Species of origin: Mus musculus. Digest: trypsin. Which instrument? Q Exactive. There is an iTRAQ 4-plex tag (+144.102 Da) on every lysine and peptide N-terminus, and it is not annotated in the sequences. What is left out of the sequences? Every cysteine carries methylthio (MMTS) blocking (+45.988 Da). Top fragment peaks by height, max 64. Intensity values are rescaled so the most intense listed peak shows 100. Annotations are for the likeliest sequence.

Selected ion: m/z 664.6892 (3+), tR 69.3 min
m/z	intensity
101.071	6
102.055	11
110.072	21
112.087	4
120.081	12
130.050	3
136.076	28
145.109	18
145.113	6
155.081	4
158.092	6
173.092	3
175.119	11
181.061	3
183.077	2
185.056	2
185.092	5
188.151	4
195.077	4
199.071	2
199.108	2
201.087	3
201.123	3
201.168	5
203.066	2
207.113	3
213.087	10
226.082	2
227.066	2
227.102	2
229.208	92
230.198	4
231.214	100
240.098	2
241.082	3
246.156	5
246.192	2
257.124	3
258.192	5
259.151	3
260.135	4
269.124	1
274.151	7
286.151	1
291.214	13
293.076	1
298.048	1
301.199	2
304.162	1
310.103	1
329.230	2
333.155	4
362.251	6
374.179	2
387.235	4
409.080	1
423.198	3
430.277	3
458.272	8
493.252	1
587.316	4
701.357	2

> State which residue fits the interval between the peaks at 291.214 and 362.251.
It works out to 71.037, which fits alanine (A) (residue mass 71.037).

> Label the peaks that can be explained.
* 136.076 = imm Y
* 145.109 = whole tag
* 291.214 = y(1)
* 102.055 = imm E
* 458.272 = b(3)
* 362.251 = y(2)
* 101.071 = imm Q
* 258.192 = b(1)
* 587.316 = b(4)
* 230.198 = a(1)
* 430.277 = a(3)
* 329.230 = b(2)
* 701.357 = b(5)

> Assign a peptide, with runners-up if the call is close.
LAEENPDLQEAYIAK
Probability: 0.99

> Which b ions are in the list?
b1, b2, b3, b4 and b5.

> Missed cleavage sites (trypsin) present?
Zero missed sites.

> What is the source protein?
Ganglioside-induced differentiation-associated protein 1 (Gdap1, O88741), residues 174 to 188.